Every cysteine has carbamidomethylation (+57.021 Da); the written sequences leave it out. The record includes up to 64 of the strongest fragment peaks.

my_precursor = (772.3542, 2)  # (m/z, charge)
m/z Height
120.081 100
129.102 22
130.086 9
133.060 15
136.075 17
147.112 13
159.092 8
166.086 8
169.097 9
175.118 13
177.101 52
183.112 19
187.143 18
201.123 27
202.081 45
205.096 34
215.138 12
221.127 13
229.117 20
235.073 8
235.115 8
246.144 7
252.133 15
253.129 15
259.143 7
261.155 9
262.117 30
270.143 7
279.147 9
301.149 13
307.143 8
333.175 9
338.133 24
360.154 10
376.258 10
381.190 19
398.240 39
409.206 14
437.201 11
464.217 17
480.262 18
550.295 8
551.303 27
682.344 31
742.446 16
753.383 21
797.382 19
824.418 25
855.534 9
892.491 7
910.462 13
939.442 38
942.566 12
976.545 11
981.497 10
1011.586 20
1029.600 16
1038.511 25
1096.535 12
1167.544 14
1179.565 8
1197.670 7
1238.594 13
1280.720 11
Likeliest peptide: SNVM[Oxidation]DALSFVMGEK 0.99
Mods: oxidation on M4
Formula: C65H106N16O23S2
Calculated monoisotopic mass: 1542.7058 Da
Precursor mass error: -7.7 ppm
Intensity explained: 25%
From protein: Structural maintenance of chromosomes protein 1B (Smc1b, Q920F6)
Species: Mus musculus
Measured neutral mass: 1542.694 Da
Residues the ladder does not order: S1-N2, S8-V10, G12-E13
Peak annotations: 120.08 [Imm-F], 129.10 [y(1)-H2O], 130.09 [y(1)-NH3], 147.11 [y(1)], 202.08 [b(2)], 301.15 [b(3)], 333.18 [y(3)], 464.22 [y(4)], 797.38 [y(7)], 910.46 [y(8)], 981.50 [y(9)], 1096.54 [y(10)], 1179.57 [y(11)-CH4SO]

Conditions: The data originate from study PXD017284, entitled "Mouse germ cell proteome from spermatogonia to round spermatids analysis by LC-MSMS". Sampled organism(s): Mus musculus. Experimental condition: material: male germ cells; fraction: fraction 4. Proteolysis was carried out with trypsin. Note that the data were acquired on Q Exactive HF with HCD fragmentation.